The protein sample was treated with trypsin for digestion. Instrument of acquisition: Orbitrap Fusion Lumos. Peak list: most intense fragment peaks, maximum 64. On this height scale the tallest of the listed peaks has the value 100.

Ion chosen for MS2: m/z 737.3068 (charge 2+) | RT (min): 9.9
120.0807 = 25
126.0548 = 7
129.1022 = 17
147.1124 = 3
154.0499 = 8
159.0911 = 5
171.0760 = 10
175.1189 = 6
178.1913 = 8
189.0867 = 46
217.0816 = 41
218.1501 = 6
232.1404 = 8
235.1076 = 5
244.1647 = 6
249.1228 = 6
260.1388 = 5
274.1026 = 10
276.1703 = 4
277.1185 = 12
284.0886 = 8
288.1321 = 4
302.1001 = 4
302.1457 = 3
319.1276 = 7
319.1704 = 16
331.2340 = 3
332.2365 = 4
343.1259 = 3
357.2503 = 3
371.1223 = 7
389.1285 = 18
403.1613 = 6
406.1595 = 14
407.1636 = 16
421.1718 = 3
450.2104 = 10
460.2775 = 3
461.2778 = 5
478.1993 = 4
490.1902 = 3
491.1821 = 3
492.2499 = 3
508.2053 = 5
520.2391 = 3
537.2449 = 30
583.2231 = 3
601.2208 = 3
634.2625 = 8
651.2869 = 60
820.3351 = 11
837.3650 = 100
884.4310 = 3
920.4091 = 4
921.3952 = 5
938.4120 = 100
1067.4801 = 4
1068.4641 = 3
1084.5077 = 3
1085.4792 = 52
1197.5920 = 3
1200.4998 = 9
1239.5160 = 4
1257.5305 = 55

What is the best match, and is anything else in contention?
SEGDFTWNSMSGR 99%

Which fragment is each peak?
y1 +R 175.1189, y2 +G 232.1404, y3 +S 319.1704, y4 +M 450.2104, y5 +S 537.2449, y6 +N 651.2869, y7 +W 837.3650, y8 +T 938.4120, y9 +F 1085.4792, y10 +D 1200.4998, y11 +G 1257.5305, b2 +SE 217.0816, b3 +G 274.1026, b4 +D 389.1285, y3-NH3 302.1457, y6-NH3 634.2625, y7-NH3 820.3351, y8-H2O 920.4091, y8-NH3 921.3952, y9-H2O 1067.4801, y9-NH3 1068.4641, y11-H2O 1239.5160, b4-H2O 371.1223, a2 189.0867, int(FT) 249.1228, int(TW-CO) 260.1388, int(EGD-H2O) 284.0886, int(TW) 288.1321, int(EGD) 302.1001, int(GDFT) 421.1718, F immonium 120.0807, W immonium 159.0911

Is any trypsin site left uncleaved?
None.

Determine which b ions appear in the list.
b2, b3 and b4.